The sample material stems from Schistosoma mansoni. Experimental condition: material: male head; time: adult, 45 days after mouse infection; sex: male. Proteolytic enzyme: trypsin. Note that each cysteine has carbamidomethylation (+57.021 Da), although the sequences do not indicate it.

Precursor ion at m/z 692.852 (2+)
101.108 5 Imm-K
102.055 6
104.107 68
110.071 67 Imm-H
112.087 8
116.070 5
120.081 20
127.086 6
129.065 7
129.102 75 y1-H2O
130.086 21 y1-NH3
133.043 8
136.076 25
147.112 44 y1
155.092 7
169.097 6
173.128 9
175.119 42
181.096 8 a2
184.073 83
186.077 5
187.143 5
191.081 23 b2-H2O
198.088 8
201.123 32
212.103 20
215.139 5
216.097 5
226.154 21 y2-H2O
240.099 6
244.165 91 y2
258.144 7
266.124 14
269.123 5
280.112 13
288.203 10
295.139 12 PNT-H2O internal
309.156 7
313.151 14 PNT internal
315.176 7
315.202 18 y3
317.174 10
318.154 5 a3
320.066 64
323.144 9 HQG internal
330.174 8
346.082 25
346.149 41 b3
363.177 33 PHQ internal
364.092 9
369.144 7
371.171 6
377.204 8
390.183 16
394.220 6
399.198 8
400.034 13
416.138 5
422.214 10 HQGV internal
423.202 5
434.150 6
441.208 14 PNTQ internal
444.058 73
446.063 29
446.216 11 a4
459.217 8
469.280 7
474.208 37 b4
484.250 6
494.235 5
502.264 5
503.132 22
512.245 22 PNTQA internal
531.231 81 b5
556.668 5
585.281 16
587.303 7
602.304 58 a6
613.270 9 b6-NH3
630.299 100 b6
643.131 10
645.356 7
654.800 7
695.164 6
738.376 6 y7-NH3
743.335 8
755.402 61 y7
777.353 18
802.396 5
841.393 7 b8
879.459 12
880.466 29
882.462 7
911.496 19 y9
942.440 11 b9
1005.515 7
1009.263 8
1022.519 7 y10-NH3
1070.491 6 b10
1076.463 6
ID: [-17.0265]-QPHQGVPNTQAPK
Posterior probability: 99%
Mods: cyclisation to pyroglutamate on the N-terminus | Elemental formula: C60H93N19O19 | Calculated monoisotopic mass: 1383.6895 Da | Matched intensity: 50% | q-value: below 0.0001 | Residues whose order the peaks leave open: Q1-H3, P7-N8